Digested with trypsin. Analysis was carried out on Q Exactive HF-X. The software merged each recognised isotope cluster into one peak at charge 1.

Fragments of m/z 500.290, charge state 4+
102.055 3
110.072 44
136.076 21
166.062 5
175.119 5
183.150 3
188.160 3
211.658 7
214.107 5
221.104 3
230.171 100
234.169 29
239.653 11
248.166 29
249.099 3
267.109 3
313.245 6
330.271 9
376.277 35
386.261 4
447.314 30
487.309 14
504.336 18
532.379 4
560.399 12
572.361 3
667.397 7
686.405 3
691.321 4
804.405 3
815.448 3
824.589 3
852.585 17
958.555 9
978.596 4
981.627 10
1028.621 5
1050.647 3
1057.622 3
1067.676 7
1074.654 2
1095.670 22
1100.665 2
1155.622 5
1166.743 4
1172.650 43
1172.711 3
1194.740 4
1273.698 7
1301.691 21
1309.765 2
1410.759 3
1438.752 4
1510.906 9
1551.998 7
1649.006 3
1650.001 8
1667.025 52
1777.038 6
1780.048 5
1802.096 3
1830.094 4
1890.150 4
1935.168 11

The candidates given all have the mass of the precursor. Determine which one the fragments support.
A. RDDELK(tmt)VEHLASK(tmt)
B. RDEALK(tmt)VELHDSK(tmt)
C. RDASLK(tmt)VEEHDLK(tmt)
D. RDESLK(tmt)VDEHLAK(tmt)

Final answer: D, RDESLK(tmt)VDEHLAK(tmt). Per candidate, the matched b and y ions number 1 for A, 1 for B, 1 for C and 8 for D.

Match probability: 99%
Peak labels: E immonium (102.055), H immonium (110.072), cleaved tag (230.171), y_1 (376.277), y_2 (447.314), y_3 (560.399), int K(tmt)VD (572.361), b_6 (958.555), b_7 (1057.622), b_8-NH3 (1155.622), b_8 (1172.650), a_9 (1273.698), b_9 (1301.691), a_10 (1410.759), b_10 (1438.752)